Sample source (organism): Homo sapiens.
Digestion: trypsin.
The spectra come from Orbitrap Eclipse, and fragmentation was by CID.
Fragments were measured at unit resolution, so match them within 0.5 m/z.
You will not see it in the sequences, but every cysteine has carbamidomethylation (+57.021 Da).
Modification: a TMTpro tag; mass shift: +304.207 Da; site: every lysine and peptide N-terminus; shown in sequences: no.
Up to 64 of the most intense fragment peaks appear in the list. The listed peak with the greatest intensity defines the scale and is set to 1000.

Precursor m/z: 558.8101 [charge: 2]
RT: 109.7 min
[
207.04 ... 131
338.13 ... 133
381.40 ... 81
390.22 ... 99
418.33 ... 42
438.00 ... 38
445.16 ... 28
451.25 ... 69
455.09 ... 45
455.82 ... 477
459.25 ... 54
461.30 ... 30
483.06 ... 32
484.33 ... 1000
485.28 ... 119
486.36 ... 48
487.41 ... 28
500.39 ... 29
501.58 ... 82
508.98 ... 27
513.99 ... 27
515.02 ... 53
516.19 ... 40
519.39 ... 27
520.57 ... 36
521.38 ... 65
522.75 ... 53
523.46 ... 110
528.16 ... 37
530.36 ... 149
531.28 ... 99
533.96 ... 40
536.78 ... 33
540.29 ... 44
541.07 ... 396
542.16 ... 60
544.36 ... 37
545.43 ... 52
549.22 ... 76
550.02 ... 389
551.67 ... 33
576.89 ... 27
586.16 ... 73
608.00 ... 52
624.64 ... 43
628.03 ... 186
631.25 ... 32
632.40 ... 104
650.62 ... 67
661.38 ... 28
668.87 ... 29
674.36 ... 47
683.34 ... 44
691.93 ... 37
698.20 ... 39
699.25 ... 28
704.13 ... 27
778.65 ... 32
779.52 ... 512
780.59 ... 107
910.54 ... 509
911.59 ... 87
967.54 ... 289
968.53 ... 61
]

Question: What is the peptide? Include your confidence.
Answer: LLTFMGM
Probability: 99%
Alternatives: none close

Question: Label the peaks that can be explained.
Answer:
| m/z | ion |
|---|---|
| 207.04 | y2 |
| 338.13 | y3 |
| 586.16 | y5 |
| 418.33 | b1 |
| 632.40 | b3 |
| 779.52 | b4 |
| 910.54 | b5 |
| 967.54 | b6 |
| 390.22 | a1 |
| 550.02 | precursor-18^2+ |
| 780.59 | b4 iso1 |
| 911.59 | b5 iso1 |
| 968.53 | b6 iso1 |